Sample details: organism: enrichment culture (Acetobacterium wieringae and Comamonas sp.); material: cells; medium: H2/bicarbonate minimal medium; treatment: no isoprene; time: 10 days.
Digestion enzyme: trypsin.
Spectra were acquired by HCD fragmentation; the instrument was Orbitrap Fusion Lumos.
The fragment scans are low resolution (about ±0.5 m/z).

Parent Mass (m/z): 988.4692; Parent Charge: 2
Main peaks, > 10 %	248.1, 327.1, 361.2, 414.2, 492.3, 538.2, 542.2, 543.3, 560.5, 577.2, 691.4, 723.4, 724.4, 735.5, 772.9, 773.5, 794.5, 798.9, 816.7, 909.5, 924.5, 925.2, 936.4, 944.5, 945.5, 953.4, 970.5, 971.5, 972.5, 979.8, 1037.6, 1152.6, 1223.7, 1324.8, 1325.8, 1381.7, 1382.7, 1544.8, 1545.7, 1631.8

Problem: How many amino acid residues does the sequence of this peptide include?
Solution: It has 19 residues.

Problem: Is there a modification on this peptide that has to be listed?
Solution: No modifications to list.

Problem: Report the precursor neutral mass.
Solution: It is 1974.924 Da, since (m/z − 1.00728) × 2 gives that value.

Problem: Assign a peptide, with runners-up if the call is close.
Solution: AGSESYGTADKDFSAQLTK - 99%

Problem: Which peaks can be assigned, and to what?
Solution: 248.1: y_2, 361.2: y_3, 560.5: y_5, 794.5: y_7, 909.5: y_8, 1037.6: y_9, 1152.6: y_10, 1223.7: y_11, 1324.8: y_12, 1381.7: y_13, 691.4: y_13 2+, 1544.8: y_14, 772.9: y_14 2+, 1631.8: y_15, 816.7: y_15 2+, 924.5: y_17 2+, 953.4: y_18 2+, 543.3: y_5-NH3, 327.1: b_4-H2O, 414.2: b_5-H2O, 577.2: b_6-H2O, 735.5: b_8-H2O or b_15-H2O 2+, 979.8: p-H2O 2+, 1325.8: y_12 isotope, 1382.7: y_13 isotope